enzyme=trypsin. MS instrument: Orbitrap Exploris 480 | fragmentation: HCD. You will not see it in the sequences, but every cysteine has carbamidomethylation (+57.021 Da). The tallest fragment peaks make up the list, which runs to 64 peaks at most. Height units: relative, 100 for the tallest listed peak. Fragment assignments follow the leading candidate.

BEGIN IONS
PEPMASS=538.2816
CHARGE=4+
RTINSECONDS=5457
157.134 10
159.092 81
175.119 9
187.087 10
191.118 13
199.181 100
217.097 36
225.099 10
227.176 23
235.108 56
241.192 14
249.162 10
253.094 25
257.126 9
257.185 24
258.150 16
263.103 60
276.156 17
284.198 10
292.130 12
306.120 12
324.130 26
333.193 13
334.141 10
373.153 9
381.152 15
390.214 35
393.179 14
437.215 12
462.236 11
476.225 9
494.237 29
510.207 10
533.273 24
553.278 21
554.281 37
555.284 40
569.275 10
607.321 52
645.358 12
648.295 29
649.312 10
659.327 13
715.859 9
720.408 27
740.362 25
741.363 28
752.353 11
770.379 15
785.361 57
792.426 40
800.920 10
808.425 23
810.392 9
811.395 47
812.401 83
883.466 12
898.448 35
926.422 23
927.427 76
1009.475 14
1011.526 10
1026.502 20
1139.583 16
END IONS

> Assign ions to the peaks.
276.156 = y2 | 462.236 = y3 | 533.273 = y4 | 648.295 = y5 | 785.361 = y6 | 393.179 = y6²⁺ | 898.448 = y7 | 1026.502 = y8 | 715.859 = y11²⁺ | 800.920 = y13²⁺ | 227.176 = b2 | 607.321 = b6 | 720.408 = b7 | 1009.475 = y8-NH3 | 569.275 = y9-NH3²⁺ | 199.181 = a2 | 284.198 = int(GLL) | 324.130 = int(ADH) | 373.153 = int(DAW) | 381.152 = int(ADHG) | 437.215 = int(LADH) | 494.237 = int(QLHD) | 510.207 = int(HDAW) | 159.092 = imm(W)

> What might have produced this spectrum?
LLADHGLLYQQLHDAWEK, almost certain
Looks chimeric with: FDAWYGWK [z=2] - 263.103 = b2 | 333.193 = y2 | 334.141 = b3 | 390.214 = y3 | 553.278 = y4 | 810.392 = y6